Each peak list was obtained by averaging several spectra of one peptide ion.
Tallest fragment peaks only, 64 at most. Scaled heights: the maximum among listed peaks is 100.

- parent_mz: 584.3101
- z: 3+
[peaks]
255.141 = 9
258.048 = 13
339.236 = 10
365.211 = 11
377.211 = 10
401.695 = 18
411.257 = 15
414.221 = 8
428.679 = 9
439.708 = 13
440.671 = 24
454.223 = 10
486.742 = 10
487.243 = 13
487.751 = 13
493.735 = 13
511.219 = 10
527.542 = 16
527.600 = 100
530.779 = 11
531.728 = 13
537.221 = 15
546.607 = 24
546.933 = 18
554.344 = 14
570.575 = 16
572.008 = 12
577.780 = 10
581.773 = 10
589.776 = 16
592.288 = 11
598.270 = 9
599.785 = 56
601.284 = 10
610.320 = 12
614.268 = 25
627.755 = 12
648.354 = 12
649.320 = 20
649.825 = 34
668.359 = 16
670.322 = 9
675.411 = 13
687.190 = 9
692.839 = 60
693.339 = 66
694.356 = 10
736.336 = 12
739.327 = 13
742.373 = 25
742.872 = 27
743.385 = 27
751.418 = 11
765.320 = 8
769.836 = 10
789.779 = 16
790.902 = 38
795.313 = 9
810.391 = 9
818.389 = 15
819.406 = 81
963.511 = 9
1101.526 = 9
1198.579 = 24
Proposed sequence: IGPVSVPEHC[+57.0215]NTTVIK (prob. 0.99)
Monoisotopic mass: 1749.9084 Da
Intensity explained: 51%
Residues whose order the peaks leave open: H9-C10, N11-K16
Ions assigned: 675.41 = y6, 486.74 = y8++, 1101.53 = y9, 1198.58 = y10, 599.79 = y10++, 649.32 = y11++, 692.84 = y12++, 742.37 = y13++, 790.90 = y14++, 527.60 = y14+++, 819.41 = y15++, 546.61 = y15+++, 818.39 = y7-NH3, 810.39 = y15-H2O++, 546.93 = y15+++ M+1, 693.34 = y12++ M+1, 742.87 = y13++ M+1, 743.39 = y13++ M+2

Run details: The specimen is from Zea mays. Fragmentation was done with CID.